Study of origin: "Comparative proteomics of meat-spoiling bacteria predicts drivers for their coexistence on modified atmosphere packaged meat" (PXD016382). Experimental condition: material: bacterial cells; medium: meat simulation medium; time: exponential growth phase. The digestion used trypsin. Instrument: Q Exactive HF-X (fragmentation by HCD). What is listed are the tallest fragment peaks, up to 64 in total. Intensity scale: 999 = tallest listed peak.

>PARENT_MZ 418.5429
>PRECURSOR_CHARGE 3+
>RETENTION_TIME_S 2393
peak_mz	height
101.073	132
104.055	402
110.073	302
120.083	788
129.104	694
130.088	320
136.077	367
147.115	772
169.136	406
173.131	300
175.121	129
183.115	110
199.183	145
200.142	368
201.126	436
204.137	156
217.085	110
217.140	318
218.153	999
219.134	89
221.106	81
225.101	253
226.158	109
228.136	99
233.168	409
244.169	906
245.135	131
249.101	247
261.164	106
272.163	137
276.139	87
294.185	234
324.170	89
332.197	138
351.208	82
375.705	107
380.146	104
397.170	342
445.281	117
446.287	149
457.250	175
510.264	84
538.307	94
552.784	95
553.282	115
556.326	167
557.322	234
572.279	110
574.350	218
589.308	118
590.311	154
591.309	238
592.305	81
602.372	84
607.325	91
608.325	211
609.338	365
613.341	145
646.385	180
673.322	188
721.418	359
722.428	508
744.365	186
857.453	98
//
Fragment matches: imm. Q = 101.073, imm. M = 104.055, imm. H = 110.073, imm. F = 120.083, y1-H2O = 129.104, y1-NH3 = 130.088, imm. Y = 136.077, y1 = 147.115, y2 = 294.185, b3-NH3 = 380.146, b3 = 397.170, y3 = 457.250, y9-H2O²⁺ = 552.784, y9-H2O²⁺+i = 553.282, y4 = 572.279, y5 = 673.322, y6 = 744.365, y7 = 857.453
Putative peptide: MQHIATDYFK, probability 0.99
Calculated monoisotopic mass: 1252.5910 Da
Precursor error: +12.6 ppm
Intensity explained: 35%
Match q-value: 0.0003
Precursor neutral mass: 1252.607 Da
Stretches of unproven order: M1-H3